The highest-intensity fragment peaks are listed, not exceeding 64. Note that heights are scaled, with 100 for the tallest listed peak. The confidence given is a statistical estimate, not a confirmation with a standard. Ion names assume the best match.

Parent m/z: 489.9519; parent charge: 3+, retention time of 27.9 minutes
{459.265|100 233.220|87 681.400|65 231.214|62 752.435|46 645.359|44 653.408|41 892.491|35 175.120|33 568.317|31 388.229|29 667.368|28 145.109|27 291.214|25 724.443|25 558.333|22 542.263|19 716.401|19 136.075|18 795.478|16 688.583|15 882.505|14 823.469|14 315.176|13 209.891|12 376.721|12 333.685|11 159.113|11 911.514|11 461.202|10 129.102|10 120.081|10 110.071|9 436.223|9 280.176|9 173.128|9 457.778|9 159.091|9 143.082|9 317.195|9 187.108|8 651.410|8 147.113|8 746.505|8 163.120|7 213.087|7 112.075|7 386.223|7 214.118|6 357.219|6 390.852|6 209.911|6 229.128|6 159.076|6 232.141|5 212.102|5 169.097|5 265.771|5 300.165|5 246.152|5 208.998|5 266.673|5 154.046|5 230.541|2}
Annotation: y1 = 175.120, y2 = 246.152, y3 = 317.195, y4 = 388.229, y5 = 459.265, y6 = 558.333, y7 = 645.359, y8 = 716.401, b3 = 357.219, b6 = 568.317, b7 = 681.400, b8 = 752.435, b8(2+) = 376.721, b9 = 823.469, y2-NH3 = 229.128, y3-NH3 = 300.165, y10-H2O = 882.505, b10-H2O = 892.491, a2 = 173.128, a7 = 653.408, a8 = 724.443, a9 = 795.478, int. AA = 143.082, int. AS = 159.076, int. SV-CO = 159.113, int. SV-H2O = 169.097, int. SV = 187.108, int. PGG = 212.102, int. AAA = 214.118
Proposed sequence: TVRPGGIAASVAAAAR
Confidence in the match: 99%
Mods: none
Theoretical neutral mass: 1466.8318 Da
Precursor error: +1.4 ppm
Matched intensity: 56%
Bond coverage: 11 of 15
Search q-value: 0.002
Observed mass: 1466.834 Da
Residues whose order the peaks leave open: T1-R3, P4-G6

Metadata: The study's record names Triticum aestivum and Triticum turgidum subsp. durum. Recorded for this sample: material: wholemeal flour (grain); extract: total extractable protein (50% 1-propanol, Tris-HCl, DTT), tryptic peptides; itraq mix: control cultivar (114, 116) and ATI-silenced line (115, 117). Digested with trypsin. MS/MS acquired on Q Exactive HF.